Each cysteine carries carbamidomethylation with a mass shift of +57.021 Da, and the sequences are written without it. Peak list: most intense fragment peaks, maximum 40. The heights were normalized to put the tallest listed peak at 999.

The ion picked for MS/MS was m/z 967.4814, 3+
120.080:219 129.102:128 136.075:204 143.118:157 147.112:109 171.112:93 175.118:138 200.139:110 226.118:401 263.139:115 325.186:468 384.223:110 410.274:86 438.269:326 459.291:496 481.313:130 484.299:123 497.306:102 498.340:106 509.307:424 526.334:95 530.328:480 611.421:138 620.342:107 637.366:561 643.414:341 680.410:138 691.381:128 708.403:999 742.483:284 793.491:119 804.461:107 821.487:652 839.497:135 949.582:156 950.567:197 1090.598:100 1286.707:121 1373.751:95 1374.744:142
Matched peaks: 120.080 -> imm(F), 129.102 -> y1-H2O, 147.112 -> y1, 325.186 -> internal-PQV, 384.223 -> internal-LAQA, 438.269 -> internal-PQVL, 459.291 -> y4, 484.299 -> y9²⁺, 509.307 -> internal-PQVLA, 530.328 -> y5, 637.366 -> internal-PQVLAQ, 643.414 -> y6, 742.483 -> y7, 950.567 -> y9-NH3, 1286.707 -> y12, 1373.751 -> y13, 1374.744 -> y13 iso1
Best hit: GSQQQQQQQQNMLSGFDPQVLAQALK (confidence 0.90)
Formula: C122H198N38O42S; Precursor error: -0.8 ppm; Matched intensity: 51%; Bonds covered: 8 of 25; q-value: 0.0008; Observed mass: 2899.422 Da; Cleavage: one end was not made by the enzyme; Order taken from the database: G1-L13, G15-D17, P18-Q19, Q23-L25

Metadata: Peptides were generated by digestion with trypsin. Setup: Orbitrap Exploris 480, HCD.